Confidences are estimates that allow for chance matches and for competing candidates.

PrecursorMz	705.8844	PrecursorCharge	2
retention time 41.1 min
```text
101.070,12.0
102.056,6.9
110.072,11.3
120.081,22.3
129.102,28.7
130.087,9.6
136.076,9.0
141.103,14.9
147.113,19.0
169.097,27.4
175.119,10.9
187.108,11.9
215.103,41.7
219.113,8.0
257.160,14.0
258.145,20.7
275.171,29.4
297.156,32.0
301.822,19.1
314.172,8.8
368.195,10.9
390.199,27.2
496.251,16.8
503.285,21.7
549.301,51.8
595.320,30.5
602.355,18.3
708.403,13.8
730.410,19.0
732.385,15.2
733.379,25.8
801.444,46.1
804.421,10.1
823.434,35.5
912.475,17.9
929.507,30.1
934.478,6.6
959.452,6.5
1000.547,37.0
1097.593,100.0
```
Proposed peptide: VDVPAQAQVIDQK
Certainty: very high, 99%
Elemental formula: C61H103N17O21; Error: +2.0 ppm; Share of listed intensity explained: 78%; Bond coverage: 11 of 12; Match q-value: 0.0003; Specificity: one end was not made by the enzyme; Residues the ladder does not order: V1-D2
Labelled peaks: immonium Q 101.070, y1-H2O 129.102, y1-NH3 130.087, PA-CO internal 141.103, y1 147.113, PA internal 169.097, a2 187.108, b2 215.103, y2-H2O 257.160, y2-NH3 258.145, y2 275.171, PAQ internal 297.156, b3 314.172, PAQA internal 368.195, y3 390.199, PAQAQ internal 496.251, y4 503.285, y10++ 549.301, PAQAQV internal 595.320, y5 602.355, y6 730.410, y7 801.444, y8-NH3 912.475, y8 929.507, y9 1000.547, y10 1097.593

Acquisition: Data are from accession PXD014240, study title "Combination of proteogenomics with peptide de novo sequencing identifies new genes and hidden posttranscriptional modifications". The sample originates from Sordaria macrospora. Sample conditions: strain: R19027 (wild type); genotype: wild type; genome: PRJNA391581; material: mycelium; time: 7 days; medium: BMM liquid medium; method: trypsin digestion, pH 8. Protease used: trypsin.